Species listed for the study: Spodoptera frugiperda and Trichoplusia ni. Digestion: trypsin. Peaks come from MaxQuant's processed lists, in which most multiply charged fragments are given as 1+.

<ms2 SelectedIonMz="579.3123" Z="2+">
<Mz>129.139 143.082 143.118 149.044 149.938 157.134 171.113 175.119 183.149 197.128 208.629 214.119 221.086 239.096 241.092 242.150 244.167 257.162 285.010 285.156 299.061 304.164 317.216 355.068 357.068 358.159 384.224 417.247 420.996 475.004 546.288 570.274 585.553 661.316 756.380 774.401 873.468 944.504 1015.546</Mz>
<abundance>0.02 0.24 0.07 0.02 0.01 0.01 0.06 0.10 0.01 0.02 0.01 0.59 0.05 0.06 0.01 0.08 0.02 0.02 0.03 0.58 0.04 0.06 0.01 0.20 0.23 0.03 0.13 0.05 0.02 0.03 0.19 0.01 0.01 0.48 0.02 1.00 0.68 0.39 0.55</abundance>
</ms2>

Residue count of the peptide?
The peptide has 10 residues.

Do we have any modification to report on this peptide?
Yes. To report: carbamylation on the N-terminus.

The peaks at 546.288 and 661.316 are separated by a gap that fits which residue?
A residue mass of 115.027, that of aspartate (D), matches the observed gap of 115.028.

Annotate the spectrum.
143.08 -> b1; 143.12 -> internal-AV-CO; 171.11 -> internal-AV; 175.12 -> y1; 214.12 -> b2; 242.15 -> internal-AAV; 257.16 -> a3; 285.16 -> b3; 304.16 -> y2; 358.16 -> internal-LDE; 384.22 -> b4; 417.25 -> y3; 546.29 -> y4; 661.32 -> y5; 774.40 -> y6; 873.47 -> y7; 944.50 -> y8; 1015.55 -> y9

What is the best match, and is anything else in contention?
(+43.01)-VAAVLDELER
P(correct): 85%
Runners-up: something else 15%

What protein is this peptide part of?
Lipid storage droplets surface-binding protein 2 isoform X1 (LOC113493424, A0A7E5VFY4, Trichoplusia ni), residues 79 to 88.